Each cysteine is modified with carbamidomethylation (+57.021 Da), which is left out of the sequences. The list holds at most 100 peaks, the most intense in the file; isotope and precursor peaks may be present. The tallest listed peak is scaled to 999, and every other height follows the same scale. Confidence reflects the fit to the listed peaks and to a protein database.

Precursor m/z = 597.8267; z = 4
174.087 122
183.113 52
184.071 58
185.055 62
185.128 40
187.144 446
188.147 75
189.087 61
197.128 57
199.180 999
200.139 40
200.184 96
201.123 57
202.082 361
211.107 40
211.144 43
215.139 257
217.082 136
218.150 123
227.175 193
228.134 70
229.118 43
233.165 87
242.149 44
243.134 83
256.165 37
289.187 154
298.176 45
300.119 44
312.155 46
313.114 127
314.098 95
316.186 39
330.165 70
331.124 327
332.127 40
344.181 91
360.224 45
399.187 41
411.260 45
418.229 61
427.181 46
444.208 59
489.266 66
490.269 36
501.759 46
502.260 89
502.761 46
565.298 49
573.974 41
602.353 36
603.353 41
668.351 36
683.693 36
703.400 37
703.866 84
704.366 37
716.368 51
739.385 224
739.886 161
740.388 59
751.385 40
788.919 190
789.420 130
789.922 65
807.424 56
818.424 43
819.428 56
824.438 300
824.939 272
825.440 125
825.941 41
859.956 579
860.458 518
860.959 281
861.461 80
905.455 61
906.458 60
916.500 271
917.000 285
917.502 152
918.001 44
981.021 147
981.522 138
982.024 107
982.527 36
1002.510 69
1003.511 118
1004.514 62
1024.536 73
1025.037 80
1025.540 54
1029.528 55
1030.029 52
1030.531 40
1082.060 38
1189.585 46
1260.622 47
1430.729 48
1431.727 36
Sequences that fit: {"LINSEIAAVAAKREDELFEAAK": "very high, 99%"}
Modified residues: none; Precursor mass error: +3.4 ppm; Explained intensity: 75%; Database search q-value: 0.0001; Taxon: Roseburia intestinalis; Observed mass: 2387.278 Da; Order not fixed by the main ion series: K12-D15, E16-L17, A21-K22
Peak assignments: 199.180 (a(2)), 859.956 (y(16)²⁺), 860.458 (y(16)²⁺+i), 202.082 (internal NS), 331.124 (internal NSE), 824.438 (y(15)²⁺), 917.000 (y(17)²⁺+i), 860.959 (y(16)²⁺+2i), 824.939 (y(15)²⁺+i), 916.500 (y(17)²⁺), 215.139 (internal EI-CO), 739.385 (y(13)²⁺), 227.175 (b(2)), 788.919 (y(14)²⁺), 739.886 (y(13)²⁺+i), 289.187 (y(3)), 917.502 (y(17)²⁺+2i), 981.021 (y(18)²⁺), 981.522 (y(18)²⁺+i), 217.082 (internal SE), 789.420 (y(14)²⁺+i), 313.114 (internal NSE-H2O), 825.440 (y(15)²⁺+2i), 218.150 (y(2)), 174.087 (internal NS-CO), 982.024 (y(18)²⁺+2i), 200.184 (a(2)+i), 703.866 (y(12)²⁺), 243.134 (internal EI), 1025.037 (y(19)²⁺+i), 861.461 (y(16)²⁺+3i), 1024.536 (y(19)²⁺), 228.134 (internal IN), 330.165 (internal SEI), 789.922 (y(14)²⁺+2i), 418.229 (y(4)), 189.087 (internal SE-CO), 444.208 (internal INSE), 740.388 (y(13)²⁺+2i), 184.071 (internal NS-H2O), 201.123 (y(2)-NH3), 807.424 (y(7)), 1025.540 (y(19)²⁺+2i), 565.298 (y(5)), 1189.585 (y(10)-H2O), 312.155 (internal SEI-H2O), 918.001 (y(17)²⁺+3i), 242.149 (internal AAV), 825.941 (y(15)²⁺+3i), 185.128 (internal IA), 200.139 (y(2)-H2O), 332.127 (internal NSE+i), 256.165 (internal IAA), 704.366 (y(12)²⁺+i), 982.527 (y(18)²⁺+3i), 668.351 (y(11)²⁺)

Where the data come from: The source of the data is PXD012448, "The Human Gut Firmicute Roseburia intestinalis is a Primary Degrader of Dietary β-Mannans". The sample was sourced from Roseburia intestinalis L1-82. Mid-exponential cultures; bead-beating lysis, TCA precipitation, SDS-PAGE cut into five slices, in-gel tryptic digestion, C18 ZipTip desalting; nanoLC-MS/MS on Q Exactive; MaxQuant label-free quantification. Recorded for this sample: strain: L1-82; genome: PRJNA30005; medium: YCFA with 0.5% glucose; time: mid-exponential phase. The digestion used trypsin. Mass spectrometer Q Exactive, fragmentation HCD.